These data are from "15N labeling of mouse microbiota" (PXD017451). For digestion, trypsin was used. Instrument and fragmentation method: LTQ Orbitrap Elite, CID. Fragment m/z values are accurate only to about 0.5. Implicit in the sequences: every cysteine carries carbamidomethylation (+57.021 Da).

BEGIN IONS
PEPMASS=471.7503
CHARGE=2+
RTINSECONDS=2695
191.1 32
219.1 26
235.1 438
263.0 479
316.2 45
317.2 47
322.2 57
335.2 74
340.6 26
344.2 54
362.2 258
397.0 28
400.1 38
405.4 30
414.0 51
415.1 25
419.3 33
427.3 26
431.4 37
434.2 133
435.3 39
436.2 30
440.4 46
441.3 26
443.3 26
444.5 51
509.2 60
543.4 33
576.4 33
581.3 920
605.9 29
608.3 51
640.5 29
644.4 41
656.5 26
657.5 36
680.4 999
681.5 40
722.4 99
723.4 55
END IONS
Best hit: DFVFVTSK
P(correct): 99%
Modified residues: none
Elemental formula: C45H67N9O13
Monoisotopic mass: 941.4858 Da
Observed mass: 941.486 Da
Annotated peaks: 680.4 y6 | 581.3 y5 | 263.0 b2 | 235.1 a2 | 362.2 b3 | 434.2 y4 | 335.2 y3 | 509.2 b4 | 344.2 b3-H2O | 608.3 b5 | 317.2 y3-H2O | 681.5 y6 isotope | 435.3 y4 isotope